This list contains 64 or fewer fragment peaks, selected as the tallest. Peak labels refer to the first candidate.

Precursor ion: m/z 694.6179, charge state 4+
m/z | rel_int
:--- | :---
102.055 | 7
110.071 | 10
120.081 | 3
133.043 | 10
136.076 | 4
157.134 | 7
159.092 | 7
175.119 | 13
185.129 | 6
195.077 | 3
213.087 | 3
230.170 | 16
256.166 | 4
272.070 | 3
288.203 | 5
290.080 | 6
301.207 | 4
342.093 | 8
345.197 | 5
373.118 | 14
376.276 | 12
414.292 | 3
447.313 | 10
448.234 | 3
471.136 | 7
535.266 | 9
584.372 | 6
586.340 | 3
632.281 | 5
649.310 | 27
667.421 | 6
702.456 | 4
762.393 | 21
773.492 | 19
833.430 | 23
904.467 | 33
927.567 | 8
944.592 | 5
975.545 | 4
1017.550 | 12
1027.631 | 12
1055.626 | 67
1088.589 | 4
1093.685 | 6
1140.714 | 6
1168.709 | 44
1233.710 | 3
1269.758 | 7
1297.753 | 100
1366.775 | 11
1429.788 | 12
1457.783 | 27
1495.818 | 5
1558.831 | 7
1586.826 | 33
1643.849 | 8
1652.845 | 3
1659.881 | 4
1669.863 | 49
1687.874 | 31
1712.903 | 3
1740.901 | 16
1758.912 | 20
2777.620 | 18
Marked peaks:
| m/z | ion |
|---|---|
| 175.119 | y1 +R |
| 288.203 | y2 +L |
| 448.234 | y3 +C(cam) |
| 535.266 | y4 +S |
| 649.310 | y5 +N |
| 762.393 | y6 +L |
| 833.430 | y7 +A |
| 904.467 | y8 +A |
| 1017.550 | y9 +I |
| 1088.589 | y10 +A |
| 345.197 | b1 +(tmt)-D |
| 702.456 | b2 +K(tmt) |
| 773.492 | b3 +A |
| 927.567 | b5 +PG |
| 1055.626 | b6 +Q |
| 1168.709 | b7 +L |
| 1297.753 | b8 +E |
| 1457.783 | b9 +C(cam) |
| 1586.826 | b10 +E |
| 1687.874 | b11 +T |
| 1758.912 | b12 +A |
| 632.281 | y5-NH3 |
| 1669.863 | b11-H2O |
| 1740.901 | b12-H2O |
| 1027.631 | a6 |
| 1140.714 | a7 |
| 1269.758 | a8 |
| 1429.788 | a9 |
| 1558.831 | a10 |
| 1659.881 | a11 |
| 157.134 | AI-CO internal |
| 185.129 | AI internal |
| 256.166 | AIA internal |
| 272.070 | EC(cam)-H2O internal |
| 290.080 | EC(cam) internal |
| 102.055 | imm(E) |
| 133.043 | imm(C(cam)) |
| 230.170 | whole tag |
Best hit: (tmt)-DK(tmt)APGQLEC(cam)ETAIAALNSC(cam)LR, high, 99%
Mass error: -1.3 ppm | Matched intensity: 80% | Bonds covered: 19 of 20 | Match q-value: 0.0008 | Order taken from the database: P4-G5

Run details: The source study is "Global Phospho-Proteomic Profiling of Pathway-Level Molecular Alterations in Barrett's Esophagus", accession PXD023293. Origin (species): Homo sapiens. Sample conditions: material: esophageal biopsy; multiplexed: Barrett's esophagus, paired adjacent normal and non-Barrett's control biopsies. Peptides were generated by digestion with trypsin. Source instrument: Q Exactive HF-X. Fragment m/z values are singly charged equivalents where a charge could be assigned, and as recorded otherwise.